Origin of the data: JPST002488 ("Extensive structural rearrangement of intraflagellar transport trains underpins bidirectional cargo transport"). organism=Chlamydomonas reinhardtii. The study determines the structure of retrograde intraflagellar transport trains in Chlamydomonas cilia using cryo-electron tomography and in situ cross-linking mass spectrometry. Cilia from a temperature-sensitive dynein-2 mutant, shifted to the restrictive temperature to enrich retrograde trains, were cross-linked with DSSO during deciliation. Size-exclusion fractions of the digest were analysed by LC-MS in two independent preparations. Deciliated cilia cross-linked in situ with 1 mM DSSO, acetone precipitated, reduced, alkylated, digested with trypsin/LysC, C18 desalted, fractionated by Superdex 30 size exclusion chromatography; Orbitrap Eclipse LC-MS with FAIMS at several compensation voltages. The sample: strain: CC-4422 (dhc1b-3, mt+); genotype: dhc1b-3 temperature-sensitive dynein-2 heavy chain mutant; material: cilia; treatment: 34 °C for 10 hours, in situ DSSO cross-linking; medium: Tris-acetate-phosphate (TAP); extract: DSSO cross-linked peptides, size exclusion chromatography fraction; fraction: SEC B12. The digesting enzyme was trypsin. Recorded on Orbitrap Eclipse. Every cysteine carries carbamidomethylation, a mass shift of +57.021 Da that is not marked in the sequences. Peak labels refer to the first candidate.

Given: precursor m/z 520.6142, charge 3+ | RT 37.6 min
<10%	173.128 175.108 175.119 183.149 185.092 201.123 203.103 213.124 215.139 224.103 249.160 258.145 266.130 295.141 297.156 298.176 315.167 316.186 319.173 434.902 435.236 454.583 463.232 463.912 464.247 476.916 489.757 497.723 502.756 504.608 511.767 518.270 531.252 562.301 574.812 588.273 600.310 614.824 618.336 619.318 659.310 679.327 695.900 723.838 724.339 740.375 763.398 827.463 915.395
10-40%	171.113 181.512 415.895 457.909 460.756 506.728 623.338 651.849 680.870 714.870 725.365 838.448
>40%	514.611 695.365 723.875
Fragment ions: {"b2": 171.113, "y1": 175.119, "b3": 258.145, "b4-18": 297.156, "b4": 315.167, "y11(3+)": 434.902, "y11(3+)+i": 435.236, "y7(2+)": 460.756, "y12(3+)": 463.912, "y12(3+)+i": 464.247, "prec-18(3+)": 514.611, "y8(2+)": 518.270, "y9(2+)": 574.812, "y10-17(2+)": 614.824, "y10(2+)": 623.338, "y11(2+)": 651.849, "y12(2+)": 695.365, "y13-18(2+)": 714.870, "y13(2+)": 723.875}
Potential peptides:
* LGSGPLDQYQAVRR [0.99]
Modifications: none | Molecular formula: C67H110N22O21 | Theoretical neutral mass: 1558.8216 Da | Bonds covered: 8 of 13 | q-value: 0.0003 | From protein: ACT domain-containing protein (CHLRE_18g749447v5, A0A2K3CNJ5) | Protein positions: 682-695 | Protein's organism: Chlamydomonas reinhardtii | Residues the ladder does not order: Q8-R13